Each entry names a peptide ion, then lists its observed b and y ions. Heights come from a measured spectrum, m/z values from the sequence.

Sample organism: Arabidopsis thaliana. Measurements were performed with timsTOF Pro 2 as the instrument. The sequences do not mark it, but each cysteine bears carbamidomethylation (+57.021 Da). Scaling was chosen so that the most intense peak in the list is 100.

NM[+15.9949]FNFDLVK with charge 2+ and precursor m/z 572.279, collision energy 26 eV
262.086,"46.8" = b2
359.265,"100.0" = y3
621.361,"34.0" = y5
735.404,"63.8" = y6
785.292,"56.0" = b6
882.472,"14.2" = y7
997.445,"42.6" = b8

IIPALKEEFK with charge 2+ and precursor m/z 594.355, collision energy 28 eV
294.181,"53.1" = y2
680.361,"90.3" = y5
793.445,"100.0" = y6
864.483,"46.9" = y7
961.535,"55.2" = y8

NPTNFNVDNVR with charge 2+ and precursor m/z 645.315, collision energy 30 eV
388.230,"68.5" = y3
503.257,"46.4" = y4
574.262,"19.0" = b5
602.326,"88.1" = y5
688.305,"18.5" = b6
716.369,"92.9" = y6
787.373,"56.0" = b7
863.437,"46.4" = y7
977.480,"100.0" = y8
1078.528,"69.0" = y9

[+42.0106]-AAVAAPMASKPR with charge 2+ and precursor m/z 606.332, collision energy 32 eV
284.160,"53.9" = b3
355.198,"100.0" = b4
487.299,"66.8" = y4
558.336,"40.8" = y5
689.376,"60.9" = y6
786.429,"95.3" = y7
857.466,"6.5" = y8
928.503,"79.3" = y9
1027.572,"31.4" = y10

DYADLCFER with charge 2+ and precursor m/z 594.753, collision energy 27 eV
279.098,"25.6" = b2
350.135,"53.3" = b3
451.230,"5.6" = y3
465.162,"62.1" = b4
578.246,"47.7" = b5
611.261,"100.0" = y4
724.345,"65.1" = y5
738.276,"31.8" = b6
839.372,"85.6" = y6
910.409,"72.8" = y7

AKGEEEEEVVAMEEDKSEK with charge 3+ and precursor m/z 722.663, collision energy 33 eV
200.139,"56.8" = b2
451.691,"100.0" = b8++
491.282,"65.7" = y4
586.278,"88.8" = b11++
644.289,"51.5" = b6
826.372,"11.2" = y14++
864.395,"16.6" = y7
902.374,"44.4" = b8
902.401,"46.8" = b16++
983.925,"77.5" = y17++
995.435,"17.7" = y8
1001.442,"49.7" = b9
1165.541,"87.0" = y10
1264.609,"51.5" = y11

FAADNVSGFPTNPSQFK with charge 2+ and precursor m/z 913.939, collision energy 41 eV
606.325,"100.0" = y5
618.288,"67.6" = b6
705.320,"65.7" = b7
909.410,"73.3" = b9
918.468,"81.0" = y8
1065.536,"92.4" = y9
1209.590,"57.1" = y11
1221.553,"48.6" = b12

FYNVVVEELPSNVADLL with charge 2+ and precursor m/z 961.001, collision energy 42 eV
360.213,"73.7" = y3
425.182,"53.8" = b3
431.250,"75.6" = y4
524.250,"100.0" = b4
623.319,"56.9" = b5
722.387,"31.9" = b6
828.446,"35.6" = y8
851.430,"5.6" = b7
941.530,"55.6" = y9
980.472,"65.0" = b8
1070.573,"47.5" = y10
1093.556,"49.4" = b9
1199.615,"24.4" = y11